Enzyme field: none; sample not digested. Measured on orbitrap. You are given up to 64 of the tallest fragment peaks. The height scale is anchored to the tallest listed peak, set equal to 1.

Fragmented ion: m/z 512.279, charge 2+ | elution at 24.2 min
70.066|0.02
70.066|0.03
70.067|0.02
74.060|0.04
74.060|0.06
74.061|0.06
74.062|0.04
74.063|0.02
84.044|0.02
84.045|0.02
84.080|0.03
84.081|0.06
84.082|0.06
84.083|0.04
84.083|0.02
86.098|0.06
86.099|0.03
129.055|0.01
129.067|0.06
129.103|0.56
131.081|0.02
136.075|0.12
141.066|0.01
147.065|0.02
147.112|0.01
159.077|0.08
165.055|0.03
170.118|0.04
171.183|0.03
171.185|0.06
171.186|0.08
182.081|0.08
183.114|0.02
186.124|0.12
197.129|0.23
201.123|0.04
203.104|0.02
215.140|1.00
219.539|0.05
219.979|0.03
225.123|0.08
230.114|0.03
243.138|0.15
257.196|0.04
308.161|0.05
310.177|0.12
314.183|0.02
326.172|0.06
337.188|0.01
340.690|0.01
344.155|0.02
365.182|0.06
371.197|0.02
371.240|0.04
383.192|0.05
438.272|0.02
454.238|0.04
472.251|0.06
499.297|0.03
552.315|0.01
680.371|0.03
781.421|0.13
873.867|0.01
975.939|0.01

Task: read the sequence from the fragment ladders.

The precursor's neutral mass is 1022.543 Da, given m/z 512.279 and charge 2+.

Reading from the C-terminal end, the y series starts at water plus a proton (19.018):
y1 182.081: +163.063 = Y
y2 310.177: +128.096 = K
y3 438.272: +128.095 = K
y? 552.315: +114.043 = perhaps N, or G + G
y? 680.371: +128.056 = a gap that fits Q, or A + G (order open)
y? 781.421: +101.050 = T
MH+ minus the last y ion: 242.13 = a gap that fits E + L/I, or K + N (order open)

Combined: (242.13 Da)T(128.056 Da)(114.043 Da)KKY. These steps give only the mass of each gap.

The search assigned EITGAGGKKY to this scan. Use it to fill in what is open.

242.13 Da is EI, whose residues add up to 242.127.
128.056 Da is GA, whose residues add up to 128.059.
114.043 Da is GG, whose residues add up to 114.043.
The whole peptide comes to 1022.540 Da, against 1022.543 measured.

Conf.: high
Labelled peaks: 182.081 -> y1, 310.177 -> y2, 438.272 -> y3, 552.315 -> y5, 680.371 -> y7, 340.690 -> y7 2+, 781.421 -> y8, 243.138 -> b2, 225.123 -> b2-H2O, 326.172 -> b3-H2O, 383.192 -> b4-H2O, 215.140 -> a2, 129.067 -> internal GA, 131.081 -> internal TG-CO, 141.066 -> internal TG-H2O, 159.077 -> internal TG, 186.124 -> internal GK, 230.114 -> internal TGA, 257.196 -> internal KK, 314.183 -> internal AGGK, 371.240 -> internal GGKK, 74.060 -> immonium T, 84.044 -> immonium E-H2O, 84.081 -> immonium K-NH3, 86.098 -> immonium L/I, 136.075 -> immonium Y